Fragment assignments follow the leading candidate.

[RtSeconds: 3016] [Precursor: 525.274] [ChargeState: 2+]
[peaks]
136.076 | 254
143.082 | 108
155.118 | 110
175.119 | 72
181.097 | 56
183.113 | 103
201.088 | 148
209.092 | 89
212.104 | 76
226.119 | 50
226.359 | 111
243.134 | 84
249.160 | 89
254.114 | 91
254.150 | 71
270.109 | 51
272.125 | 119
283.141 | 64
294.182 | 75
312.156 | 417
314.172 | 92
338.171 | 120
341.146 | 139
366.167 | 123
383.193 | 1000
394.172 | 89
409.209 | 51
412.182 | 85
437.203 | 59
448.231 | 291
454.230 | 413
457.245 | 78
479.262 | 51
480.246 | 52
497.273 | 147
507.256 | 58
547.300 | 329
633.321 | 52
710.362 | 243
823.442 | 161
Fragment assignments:
- y1, 175.119
- y3, 448.231
- y4, 547.300
- y5, 710.362
- y6, 823.442
- b2-H2O, 209.092
- imm Y, 136.076
Likeliest peptide: EPLYVSWR, 99%
Elemental formula: C50H72N12O13; Theoretical neutral mass: 1048.5342 Da; Share of listed intensity explained: 24%; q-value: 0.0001; Protein match: DENN domain-containing protein 4C (DENND4C, Q5VZ89)

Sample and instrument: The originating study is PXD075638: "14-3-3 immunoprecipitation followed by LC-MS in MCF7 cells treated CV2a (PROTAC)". The sample originates from Homo sapiens. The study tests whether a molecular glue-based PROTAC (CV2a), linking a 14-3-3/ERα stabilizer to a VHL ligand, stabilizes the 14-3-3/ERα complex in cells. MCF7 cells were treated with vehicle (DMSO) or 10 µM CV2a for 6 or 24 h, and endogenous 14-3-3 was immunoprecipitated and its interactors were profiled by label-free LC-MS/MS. Sample details: strain: MCF7; material: cells; extract: pan-14-3-3 immunoprecipitation. For digestion, trypsin was used. MS/MS on Orbitrap Exploris 480, fragmentation by HCD.